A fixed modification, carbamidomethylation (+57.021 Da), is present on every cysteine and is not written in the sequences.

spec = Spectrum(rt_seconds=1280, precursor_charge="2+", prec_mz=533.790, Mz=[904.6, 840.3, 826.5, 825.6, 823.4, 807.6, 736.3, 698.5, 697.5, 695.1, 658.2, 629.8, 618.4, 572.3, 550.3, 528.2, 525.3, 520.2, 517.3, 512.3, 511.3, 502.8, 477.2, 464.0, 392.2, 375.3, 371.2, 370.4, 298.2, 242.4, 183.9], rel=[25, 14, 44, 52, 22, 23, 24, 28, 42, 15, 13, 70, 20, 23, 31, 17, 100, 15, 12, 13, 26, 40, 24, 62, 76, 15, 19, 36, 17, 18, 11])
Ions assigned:
392.2,y(3) +MNK
550.3,y(5) +SA
697.5,y(6) +F
825.6,y(7) +Q
242.4,b(2) +LK
370.4,b(3) +Q
375.3,y(3)-17
Plausible peptides:
#1 LKQFSAMNK 99%
Explained intensity: 29% | Bonds covered: 4 of 8 | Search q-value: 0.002 | Observed mass: 1065.565 Da

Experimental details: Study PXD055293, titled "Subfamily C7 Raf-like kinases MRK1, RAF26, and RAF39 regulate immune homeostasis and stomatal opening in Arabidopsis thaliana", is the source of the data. Source organism: Arabidopsis thaliana. Recorded for this sample: extract: anti-GFP immunoprecipitation. The enzyme used for digestion was trypsin. Run on Orbitrap Fusion. Fragment tolerance: 0.5 m/z.